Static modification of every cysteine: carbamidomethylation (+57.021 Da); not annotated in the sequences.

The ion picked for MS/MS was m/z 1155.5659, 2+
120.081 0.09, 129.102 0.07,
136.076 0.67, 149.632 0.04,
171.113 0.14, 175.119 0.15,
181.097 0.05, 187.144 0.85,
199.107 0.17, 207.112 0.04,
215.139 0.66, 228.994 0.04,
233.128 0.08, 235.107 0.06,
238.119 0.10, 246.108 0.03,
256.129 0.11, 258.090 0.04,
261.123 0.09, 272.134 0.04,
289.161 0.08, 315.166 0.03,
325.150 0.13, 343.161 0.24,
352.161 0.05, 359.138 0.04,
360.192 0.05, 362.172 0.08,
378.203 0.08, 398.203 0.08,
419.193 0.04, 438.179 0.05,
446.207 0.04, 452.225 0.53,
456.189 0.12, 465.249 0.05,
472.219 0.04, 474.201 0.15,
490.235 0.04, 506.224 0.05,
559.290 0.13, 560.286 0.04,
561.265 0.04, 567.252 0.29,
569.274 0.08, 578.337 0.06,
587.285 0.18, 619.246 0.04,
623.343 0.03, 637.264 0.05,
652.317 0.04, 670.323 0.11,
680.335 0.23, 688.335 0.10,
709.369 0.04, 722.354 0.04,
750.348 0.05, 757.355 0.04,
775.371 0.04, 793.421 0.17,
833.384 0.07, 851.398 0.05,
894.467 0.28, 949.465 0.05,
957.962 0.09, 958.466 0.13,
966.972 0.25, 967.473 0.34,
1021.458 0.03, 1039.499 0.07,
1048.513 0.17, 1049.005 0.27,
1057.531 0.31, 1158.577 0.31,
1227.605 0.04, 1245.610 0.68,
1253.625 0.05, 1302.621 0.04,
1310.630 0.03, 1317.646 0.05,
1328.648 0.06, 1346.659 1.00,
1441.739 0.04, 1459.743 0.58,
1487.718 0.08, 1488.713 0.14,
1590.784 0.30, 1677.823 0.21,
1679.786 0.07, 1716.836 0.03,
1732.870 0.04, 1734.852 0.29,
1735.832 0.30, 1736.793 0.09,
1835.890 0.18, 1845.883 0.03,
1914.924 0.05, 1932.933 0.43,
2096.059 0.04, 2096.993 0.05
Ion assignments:
175.12: y1 +R
289.16: y2 +N
452.23: y3 +Y
567.25: y4 +D
680.34: y5 +L
793.42: y6 +L
894.47: y7 +T
1057.53: y8 +Y
1158.58: y9 +T
1245.61: y10 +S
1346.66: y11 +T
1459.74: y12 +L
1590.78: y13 +M
1677.82: y14 +S
1734.85: y15 +G
1835.89: y16 +T
1932.93: y17 +P
966.97: y17++
1048.51: y18++ +Y
215.14: b2 +TI
378.20: b3 +Y
851.40: b8
272.13: y2-NH3
1227.61: y10-H2O
1328.65: y11-H2O
1441.74: y12-H2O
1716.84: y15-H2O
1914.92: y17-H2O
957.96: y17-H2O++
958.47: y17-NH3++
1039.50: y18-H2O++
360.19: b3-H2O
833.38: b8-H2O
187.14: a2
171.11: internal-PT-CO
181.10: internal-PT-H2O
199.11: internal-PT
233.13: internal-YP-CO
238.12: internal-PTG-H2O
246.11: internal-TGS
256.13: internal-PTG
261.12: internal-YP
343.16: internal-PTGS
362.17: internal-YPT
419.19: internal-YPTG
474.20: internal-PTGSM
506.22: internal-LDYN
587.29: internal-PTGSML
136.08: Imm-Y
967.47: y17++ iso1
Assignment: TIYPTGSMLTSTYTLLDYNR (confidence 99%)
Error: -3.3 ppm | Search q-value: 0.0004 | Observed mass: 2309.117 Da

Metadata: Sample conditions: organism: Metallosphaera javensis and Candidatus Micrarchaeota ARM-1; material: whole cells; treatment: co-culture with symbiont ARM-1. Digestion enzyme: trypsin. Measured on Orbitrap Exploris 480 (HCD).